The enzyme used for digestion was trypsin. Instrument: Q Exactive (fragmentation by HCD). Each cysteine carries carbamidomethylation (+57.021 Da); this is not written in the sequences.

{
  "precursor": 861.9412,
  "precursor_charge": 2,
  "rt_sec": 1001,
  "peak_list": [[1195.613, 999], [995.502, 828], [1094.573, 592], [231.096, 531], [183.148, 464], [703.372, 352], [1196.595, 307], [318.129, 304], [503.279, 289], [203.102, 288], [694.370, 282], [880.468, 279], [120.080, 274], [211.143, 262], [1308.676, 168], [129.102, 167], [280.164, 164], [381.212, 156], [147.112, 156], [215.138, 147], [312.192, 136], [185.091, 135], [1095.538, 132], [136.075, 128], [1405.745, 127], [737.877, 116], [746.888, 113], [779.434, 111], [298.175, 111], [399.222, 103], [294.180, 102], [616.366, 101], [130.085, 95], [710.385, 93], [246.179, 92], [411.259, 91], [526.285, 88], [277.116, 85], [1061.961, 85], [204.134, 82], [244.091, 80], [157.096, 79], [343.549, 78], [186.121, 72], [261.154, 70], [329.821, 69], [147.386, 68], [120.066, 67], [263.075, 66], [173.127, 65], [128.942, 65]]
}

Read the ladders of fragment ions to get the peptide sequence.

With m/z 861.9412 and charge 2+, the precursor has a neutral mass of 1721.868 Da.

y series read C-terminus first; origin at water plus a proton (19.018):
y1 147.112: +128.094 = K
y2 246.179: +99.067 = V
y4 503.279: +257.100 = a gap that may be A + W, or C(+57.02) + P, or E + Q (this step gives no order)
y5 616.366: +113.087 = L/I
y6 779.434: +163.068 = Y
y7 880.468: +101.034 = T
y8 995.502: +115.034 = D
y9 1094.573: +99.071 = V
y10 1195.613: +101.040 = T
y12 1405.745: +210.132 = a gap that may be L/I + P (this step gives no order)
The last y ion falls 317.13 short of MH+, which corresponds to a gap that may be M + W (this step gives no order)

b ions in order from the N-terminus, measured from a proton (1.007):
b2 231.096: +230.089 = a gap that may be E + T (this step gives no order)
b3 318.129: +87.033 = S

Combined: [230.089]S[210.132]TVDTYL[257.100]VK. These steps give only the mass of each gap. L stands for leucine or isoleucine, which have the same mass.

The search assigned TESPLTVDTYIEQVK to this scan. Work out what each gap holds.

230.089: TE, 230.090 by calculation
210.132: PL, 210.137 by calculation
257.100: EQ, 257.101 by calculation
Whole peptide: calculated 1721.872 Da, measured 1721.868.

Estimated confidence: high, 99%
Assignments:
  129.102 y1-H2O
  130.085 y1-NH3
  136.075 imm. Y
  147.112 y1
  157.096 int SP-CO
  183.148 int PL-CO
  185.091 int SP
  203.102 a2
  211.143 int PL
  215.138 int LT
  231.096 b2
  246.179 y2
  280.164 int SPL-H2O
  294.180 int PLT-H2O
  298.175 int SPL
  312.192 int PLT
  318.129 b3
  399.222 int SPLT
  411.259 int PLTV
  503.279 y4
  526.285 int PLTVD
  616.366 y5
  694.370 y12-H2O(2+)
  703.372 y12(2+)
  710.385 b7-H2O
  737.877 y13-H2O(2+)
  746.888 y13(2+)
  779.434 y6
  880.468 y7
  995.502 y8
  1094.573 y9
  1195.613 y10
  1308.676 y11
  1405.745 y12